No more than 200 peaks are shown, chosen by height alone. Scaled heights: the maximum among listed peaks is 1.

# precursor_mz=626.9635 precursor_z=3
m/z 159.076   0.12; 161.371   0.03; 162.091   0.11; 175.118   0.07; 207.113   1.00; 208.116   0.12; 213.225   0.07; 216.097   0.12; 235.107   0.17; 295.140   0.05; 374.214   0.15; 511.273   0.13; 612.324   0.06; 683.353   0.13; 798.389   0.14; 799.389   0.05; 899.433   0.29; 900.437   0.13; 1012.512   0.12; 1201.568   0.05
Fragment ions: 175.118 (y1 +R); 374.214 (y4 +GAA); 511.273 (y5 +H); 612.324 (y6 +T); 683.353 (y7 +A); 798.389 (y8 +D); 899.433 (y9 +T); 1012.512 (y10 +I); 235.107 (b2 +SF); 207.113 (a2); 159.076 (int. TG); 216.097 (int. SQ); 208.116 (a2 isotope); 799.389 (y8 isotope); 900.437 (y9 isotope)
Sequences that fit:
* SFTGSQAGMITDATHGAAR	almost certain, 99%
Mods: none
Elemental formula: C77H123N25O28S
Calculated mass: 1877.8690 Da
Neutral mass: 1877.869 Da

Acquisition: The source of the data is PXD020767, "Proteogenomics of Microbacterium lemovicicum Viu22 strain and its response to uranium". Sample from Microbacterium sp. LEw-1055. The proteins had been digested by trypsin. The experiment used Q Exactive HF as its mass spectrometer.